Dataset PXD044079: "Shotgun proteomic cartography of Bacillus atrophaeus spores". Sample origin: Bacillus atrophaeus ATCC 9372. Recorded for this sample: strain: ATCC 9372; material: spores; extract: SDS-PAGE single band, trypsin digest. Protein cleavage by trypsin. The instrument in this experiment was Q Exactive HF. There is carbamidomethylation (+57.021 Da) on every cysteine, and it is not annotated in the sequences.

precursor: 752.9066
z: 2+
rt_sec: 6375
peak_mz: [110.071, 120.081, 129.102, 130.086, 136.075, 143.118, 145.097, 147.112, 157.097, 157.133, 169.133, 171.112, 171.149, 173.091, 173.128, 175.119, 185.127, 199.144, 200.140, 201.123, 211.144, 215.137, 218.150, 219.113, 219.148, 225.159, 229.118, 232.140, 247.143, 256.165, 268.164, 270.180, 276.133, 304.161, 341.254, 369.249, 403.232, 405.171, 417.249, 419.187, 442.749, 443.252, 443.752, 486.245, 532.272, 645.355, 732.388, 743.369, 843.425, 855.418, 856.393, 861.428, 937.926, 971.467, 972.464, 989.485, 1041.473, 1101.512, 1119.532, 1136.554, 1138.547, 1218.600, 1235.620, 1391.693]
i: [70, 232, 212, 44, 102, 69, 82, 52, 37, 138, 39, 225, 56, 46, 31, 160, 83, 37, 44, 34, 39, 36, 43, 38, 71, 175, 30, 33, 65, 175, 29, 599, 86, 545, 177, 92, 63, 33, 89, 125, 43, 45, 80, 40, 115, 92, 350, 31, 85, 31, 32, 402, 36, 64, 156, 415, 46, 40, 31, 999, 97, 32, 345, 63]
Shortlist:
#1 IGVVFQESILDER (0.99)
Theoretical neutral mass: 1503.7933 Da; Matched intensity: 78%; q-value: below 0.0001; Protein match: Nod factor export ATP-binding protein I (BATR1942_00940, A0ABM5LTR4); Residues: 84-96; Species: Bacillus atrophaeus; Neutral mass: 1503.799 Da; Order not fixed by the main ion series: I1-G2
Peak labels:
- 175.119: y1
- 304.161: y2
- 419.187: y3
- 532.272: y4
- 645.355: y5
- 732.388: y6
- 861.428: y7
- 989.485: y8
- 1136.554: y9
- 1235.620: y10
- 171.112: b2
- 270.180: b3
- 369.249: b4
- 971.467: y8-H2O
- 972.464: y8-NH3
- 486.245: y8-H2O^2
- 1119.532: y9-NH3
- 1218.600: y10-NH3
- 843.425: b8-NH3
- 143.118: a2
- 341.254: a4
- 129.102: internal-GV-CO
- 157.097: internal-GV
- 171.149: internal-VV-CO
- 173.128: internal-SI-CO
- 199.144: internal-VV
- 201.123: internal-SI
- 219.148: internal-VF-CO
- 229.118: internal-LD
- 247.143: internal-VF
- 256.165: internal-GVV
- 276.133: internal-FQ
- 403.232: internal-GVVF
- 120.081: imm F